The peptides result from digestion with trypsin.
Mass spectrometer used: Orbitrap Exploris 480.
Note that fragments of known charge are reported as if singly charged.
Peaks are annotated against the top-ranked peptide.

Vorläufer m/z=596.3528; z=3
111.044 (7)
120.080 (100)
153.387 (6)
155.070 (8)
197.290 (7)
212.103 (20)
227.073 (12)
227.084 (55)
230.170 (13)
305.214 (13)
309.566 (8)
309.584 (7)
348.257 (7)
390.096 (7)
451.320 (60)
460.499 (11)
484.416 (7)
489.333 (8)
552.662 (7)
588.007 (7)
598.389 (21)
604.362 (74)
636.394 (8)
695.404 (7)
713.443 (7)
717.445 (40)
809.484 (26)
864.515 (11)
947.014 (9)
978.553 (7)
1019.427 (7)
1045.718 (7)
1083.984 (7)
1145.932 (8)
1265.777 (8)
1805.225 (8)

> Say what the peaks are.
451.32: y1+ +K[TMTpro]; 598.39: y2+ +F; 809.48: y4+ +PN; 489.33: b2+ +[TMTpro]-AI; 604.36: b3+ +D; 717.45: b4+ +L; 864.52: b5+ +F; 978.55: b6+ +N; 695.40: y3-NH3+; 348.26: a1+; 212.10: internal NP; 120.08: immonium F; 305.21: cleaved tag

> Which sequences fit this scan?
[TMTpro]-AIDLFNPNFK[TMTpro]
Chance of being right: 0.99
Not ruled out: nothing close

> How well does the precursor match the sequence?
Compared with the calculated m/z (596.3498), the error amounts to +5.1 ppm.

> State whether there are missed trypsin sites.
Missed sites: 0.

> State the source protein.
Small ribosomal subunit protein mS23 (Mrps23, D3ZIN7), residues 84 to 93.

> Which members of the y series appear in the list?
y1, y2 and y4.